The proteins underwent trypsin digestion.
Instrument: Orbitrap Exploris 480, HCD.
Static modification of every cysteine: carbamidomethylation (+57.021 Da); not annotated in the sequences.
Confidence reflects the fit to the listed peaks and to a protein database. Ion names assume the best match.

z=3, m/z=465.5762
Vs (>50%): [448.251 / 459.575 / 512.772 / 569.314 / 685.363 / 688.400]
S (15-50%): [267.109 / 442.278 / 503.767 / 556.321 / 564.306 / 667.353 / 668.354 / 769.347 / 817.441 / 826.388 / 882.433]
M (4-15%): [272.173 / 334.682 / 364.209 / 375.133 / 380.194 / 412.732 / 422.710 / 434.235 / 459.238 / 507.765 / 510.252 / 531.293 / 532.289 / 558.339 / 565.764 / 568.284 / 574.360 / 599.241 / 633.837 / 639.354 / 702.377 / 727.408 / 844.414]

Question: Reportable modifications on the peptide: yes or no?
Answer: Modifications to report: none.

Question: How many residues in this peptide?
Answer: It has 12 residues.

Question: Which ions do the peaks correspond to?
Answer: 272.173 is y2 | 668.354 is y6 | 334.682 is y6++ | 412.732 is y7++ | 448.251 is y8++ | 512.772 is y9++ | 569.314 is y10++ | 633.837 is y11++ | 503.767 is y9-H2O++ | 459.575 is parent-H2O+++

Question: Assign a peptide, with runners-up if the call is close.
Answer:
#1 QELEARPPMAPR, firm, 99%

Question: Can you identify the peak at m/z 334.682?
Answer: It is y6++ at m/z 334.682: the last 6 residues (PPMAPR), charge 2+.

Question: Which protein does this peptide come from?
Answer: Indole-3-glycerol phosphate synthase (trpC, Q1CZH5), residues 16 to 27.

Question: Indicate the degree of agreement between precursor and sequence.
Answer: From the calculated m/z, 465.5785, an error of -4.9 ppm follows.

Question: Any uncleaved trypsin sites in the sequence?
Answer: None present.